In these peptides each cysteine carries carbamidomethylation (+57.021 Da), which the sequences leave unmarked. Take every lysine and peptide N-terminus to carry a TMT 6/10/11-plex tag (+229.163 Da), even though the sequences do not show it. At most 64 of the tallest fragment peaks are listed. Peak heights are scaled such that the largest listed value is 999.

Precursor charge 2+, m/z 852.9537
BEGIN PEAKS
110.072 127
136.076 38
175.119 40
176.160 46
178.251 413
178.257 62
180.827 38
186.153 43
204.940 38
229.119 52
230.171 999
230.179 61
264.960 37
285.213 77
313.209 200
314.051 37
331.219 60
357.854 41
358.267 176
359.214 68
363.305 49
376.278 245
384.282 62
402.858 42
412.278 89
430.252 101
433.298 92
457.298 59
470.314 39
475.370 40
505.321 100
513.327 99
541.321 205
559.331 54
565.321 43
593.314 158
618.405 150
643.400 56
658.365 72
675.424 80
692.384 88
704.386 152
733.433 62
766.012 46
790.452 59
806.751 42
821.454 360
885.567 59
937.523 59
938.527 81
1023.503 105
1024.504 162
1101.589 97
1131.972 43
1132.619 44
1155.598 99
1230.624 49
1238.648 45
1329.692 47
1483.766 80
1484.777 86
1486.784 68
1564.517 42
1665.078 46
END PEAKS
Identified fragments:
- imm Y, 136.076
- tag ion, 230.171
- y1-H2O, 358.267
- y1, 376.278
- b2-CH4SO, 412.278
- y2, 505.321
- b3-CH4SO, 541.321
- y3, 618.405
- b4-CH4SO, 704.386
- y4, 733.433
- y5, 790.452
- y6, 937.523
- b7-CH4SO, 1023.503
Potential peptides: {"M(+15.99)VEYFGDLEK": "fairly confident, 90%"}
Modified residues: oxidation on M1
Elemental formula: C72[13C]8H123N13[15N]2O23S
Error: +4.8 ppm
Backbone bonds with an ion: 6 of 9
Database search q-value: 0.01
Species: Desulfitobacterium hafniense
Measured neutral mass: 1703.893 Da
Order not fixed by the main ion series: M1-Y4

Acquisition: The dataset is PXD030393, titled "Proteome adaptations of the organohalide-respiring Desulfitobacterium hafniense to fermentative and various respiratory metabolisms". The sample was sourced from Desulfitobacterium hafniense DCB-2. Sample conditions: strain: DCB-2; material: cells; extract: OFF-Gel peptide fraction; fraction: 01. Proteolysis: trypsin. These are HCD spectra acquired on Orbitrap Fusion Lumos.